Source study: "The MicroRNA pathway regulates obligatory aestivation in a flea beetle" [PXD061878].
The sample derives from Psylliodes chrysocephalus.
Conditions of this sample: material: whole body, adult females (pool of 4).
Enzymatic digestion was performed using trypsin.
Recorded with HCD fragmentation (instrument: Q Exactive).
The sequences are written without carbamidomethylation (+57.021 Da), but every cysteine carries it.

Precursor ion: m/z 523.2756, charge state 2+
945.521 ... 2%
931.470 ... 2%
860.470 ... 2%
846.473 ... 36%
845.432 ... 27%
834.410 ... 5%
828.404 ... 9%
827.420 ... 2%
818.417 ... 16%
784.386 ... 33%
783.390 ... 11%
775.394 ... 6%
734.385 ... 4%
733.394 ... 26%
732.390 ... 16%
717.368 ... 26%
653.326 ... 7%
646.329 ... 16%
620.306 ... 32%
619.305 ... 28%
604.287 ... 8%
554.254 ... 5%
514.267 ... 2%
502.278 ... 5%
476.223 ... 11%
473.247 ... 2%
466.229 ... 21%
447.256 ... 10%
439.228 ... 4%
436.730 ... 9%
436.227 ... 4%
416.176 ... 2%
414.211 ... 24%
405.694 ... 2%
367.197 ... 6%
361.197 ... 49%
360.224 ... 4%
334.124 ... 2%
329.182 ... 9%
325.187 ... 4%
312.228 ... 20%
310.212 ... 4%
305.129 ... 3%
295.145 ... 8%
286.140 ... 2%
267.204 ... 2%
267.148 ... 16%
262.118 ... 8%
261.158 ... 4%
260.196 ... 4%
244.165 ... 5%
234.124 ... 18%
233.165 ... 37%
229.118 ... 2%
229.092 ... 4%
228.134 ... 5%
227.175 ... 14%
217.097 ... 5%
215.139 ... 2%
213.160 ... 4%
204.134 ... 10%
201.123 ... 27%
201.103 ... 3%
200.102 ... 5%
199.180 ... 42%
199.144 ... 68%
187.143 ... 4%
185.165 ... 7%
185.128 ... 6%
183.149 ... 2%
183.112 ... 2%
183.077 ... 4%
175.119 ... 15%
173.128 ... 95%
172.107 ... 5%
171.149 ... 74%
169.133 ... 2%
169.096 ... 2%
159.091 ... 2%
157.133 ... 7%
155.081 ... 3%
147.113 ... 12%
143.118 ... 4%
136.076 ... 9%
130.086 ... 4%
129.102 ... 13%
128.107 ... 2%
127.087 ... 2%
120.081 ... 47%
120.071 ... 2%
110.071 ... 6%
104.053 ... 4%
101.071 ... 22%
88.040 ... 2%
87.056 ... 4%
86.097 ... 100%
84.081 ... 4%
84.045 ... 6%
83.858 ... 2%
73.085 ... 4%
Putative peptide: TVQAGLDWR
Confidence in the match: confident
Modifications: none
Elemental formula: C46H72N14O14
Calculated monoisotopic mass: 1044.5352 Da
Error: +1.3 ppm
Share of listed intensity explained: 35%
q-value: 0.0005
Stretches of unproven order: T1-V2, G5-L6
Interpreted peaks: 84.05 is imm. Q-NH3; 86.10 is imm. L/I; 88.04 is imm. D; 101.07 is imm. Q; 159.09 is imm. W; 173.13 is a(2); 175.12 is y(1); 183.11 is b(2)-H2O; 201.12 is b(2); 286.14 is int GLD; 329.18 is b(3); 361.20 is y(2); 414.21 is y(7)-H2O 2+; 439.23 is b(5)-H2O; 476.22 is y(3); 514.27 is p-H2O 2+; 646.33 is y(5); 717.37 is y(6); 827.42 is y(7)-H2O; 828.40 is y(7)-NH3; 845.43 is y(7)
Likely interfering peptide: VVLIGDSGVGK/2 at m/z 522.31, with 147.11 is y(1); 199.14 is b(2); 204.13 is y(2); 312.23 is b(3); 360.22 is y(4); 447.26 is y(5); 619.31 is y(7); 732.39 is y(8)